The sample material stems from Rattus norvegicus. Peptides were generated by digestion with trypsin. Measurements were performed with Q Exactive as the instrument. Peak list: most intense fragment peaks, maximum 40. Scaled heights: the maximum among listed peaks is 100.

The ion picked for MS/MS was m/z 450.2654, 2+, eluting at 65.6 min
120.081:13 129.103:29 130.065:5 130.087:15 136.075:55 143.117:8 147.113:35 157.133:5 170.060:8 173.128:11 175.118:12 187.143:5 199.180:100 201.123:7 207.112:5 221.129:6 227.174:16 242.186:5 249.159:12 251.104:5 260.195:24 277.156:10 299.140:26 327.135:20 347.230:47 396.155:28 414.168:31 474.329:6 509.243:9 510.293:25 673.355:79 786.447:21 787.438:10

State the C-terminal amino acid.
That is lysine (K).

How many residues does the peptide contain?
7 residues.

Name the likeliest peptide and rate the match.
IYIYSLK, very strong

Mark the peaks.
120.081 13 unknown
129.103 29 y1-H2O
130.065 5 unknown
130.087 15 y1-NH3
136.075 55 imm(Y)
143.117 8 unknown
147.113 35 y1
157.133 5 unknown
170.060 8 unknown
173.128 11 unknown
175.118 12 unknown
187.143 5 unknown
199.180 100 unknown
201.123 7 unknown
207.112 5 unknown
221.129 6 unknown
227.174 16 unknown
242.186 5 y2-H2O
249.159 12 a2
251.104 5 unknown
260.195 24 y2
277.156 10 b2
299.140 26 unknown
327.135 20 unknown
347.230 47 y3
396.155 28 unknown
414.168 31 unknown
474.329 6 unknown
509.243 9 unknown
510.293 25 y4
673.355 79 unknown
786.447 21 y6
787.438 10 unknown

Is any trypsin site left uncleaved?
Missed cleavages: none.

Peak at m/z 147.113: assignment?
At m/z 147.113: y1, corresponding to the last residue (K), charge 1+.

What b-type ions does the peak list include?
b2.

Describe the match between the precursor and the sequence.
We calculate m/z 450.2655, so the error is -0.2 ppm.